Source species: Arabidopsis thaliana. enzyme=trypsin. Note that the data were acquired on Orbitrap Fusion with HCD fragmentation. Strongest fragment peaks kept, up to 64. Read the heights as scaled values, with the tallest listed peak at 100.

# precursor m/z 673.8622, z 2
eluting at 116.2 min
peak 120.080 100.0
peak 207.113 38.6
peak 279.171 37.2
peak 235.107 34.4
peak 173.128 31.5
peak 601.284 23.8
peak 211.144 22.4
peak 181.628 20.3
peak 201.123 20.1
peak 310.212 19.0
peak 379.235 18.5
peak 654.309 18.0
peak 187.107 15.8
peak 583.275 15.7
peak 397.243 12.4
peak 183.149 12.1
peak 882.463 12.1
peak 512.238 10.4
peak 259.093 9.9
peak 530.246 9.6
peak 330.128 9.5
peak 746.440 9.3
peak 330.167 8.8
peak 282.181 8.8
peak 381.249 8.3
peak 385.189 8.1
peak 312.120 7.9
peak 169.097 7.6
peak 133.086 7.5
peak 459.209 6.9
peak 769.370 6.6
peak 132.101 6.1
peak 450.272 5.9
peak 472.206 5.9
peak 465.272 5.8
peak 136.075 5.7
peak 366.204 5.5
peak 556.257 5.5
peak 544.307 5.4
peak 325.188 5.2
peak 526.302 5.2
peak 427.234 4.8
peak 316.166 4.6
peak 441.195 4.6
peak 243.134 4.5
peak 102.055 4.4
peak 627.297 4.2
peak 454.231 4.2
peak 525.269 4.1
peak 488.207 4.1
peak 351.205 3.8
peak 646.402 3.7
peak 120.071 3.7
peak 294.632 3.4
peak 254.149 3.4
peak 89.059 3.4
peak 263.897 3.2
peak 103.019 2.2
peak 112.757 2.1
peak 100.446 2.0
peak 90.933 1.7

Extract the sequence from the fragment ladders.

Precursor record: m/z 673.8622 | charge 2+ | neutral mass 1345.710 Da.

The y series goes from the C-terminus, and its starting value is water plus a proton (19.018):
y1 132.101: +113.083 = L/I
y2 279.171: +147.070 = F
y3 366.204: +87.033 = S
y4 465.272: +99.068 = V
y 746.440: +281.168 = a gap of unknown composition
Intact peptide (MH+) less the final y ion: 600.28 = a gap of unknown composition

b ladder as read from the N-terminus, with a proton (1.007) as the base:
b2 201.123: +200.116 = possibly L/I + S, or T + V (order not shown)
b3 330.167: +129.044 = E
b4 459.209: +129.042 = E
b5 530.246: +71.037 = A
b6 601.284: +71.038 = A
b8 769.370: +168.086 = possibly A + P (order not shown)
b9 882.463: +113.093 = L/I

Result: [200.116 Da]EEAA[168.086 Da]LVSFL, incomplete where a mass is shown. Mass does not tell L from I, so L stands for either.

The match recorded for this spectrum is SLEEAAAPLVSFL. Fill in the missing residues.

Gap 200.116 -> SL (200.116)
Gap 168.086 -> AP (168.090)
Peptide mass: 1345.713 Da (calculated).

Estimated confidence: very strong, 99%
Fragment matches: 102.055 is E immonium; 120.080 is F immonium; 132.101 is y1; 169.097 is int. AP; 173.128 is a2; 183.149 is int. PL-CO; 187.107 is int. VS; 201.123 is b2; 207.113 is int. SF-CO; 211.144 is int. PL; 235.107 is int. SF; 243.134 is int. LE; 259.093 is int. EE; 279.171 is y2; 282.181 is int. APL; 310.212 is int. PLV; 312.120 is int. EEA-H2O; 330.128 is int. EEA; 330.167 is b3; 366.204 is y3; 381.249 is int. APLV; 397.243 is int. PLVS; 441.195 is b4-H2O; 459.209 is b4; 465.272 is y4; 512.238 is b5-H2O; 530.246 is b5; 583.275 is b6-H2O; 601.284 is b6; 654.309 is b7-H2O; 746.440 is y7; 769.370 is b8; 882.463 is b9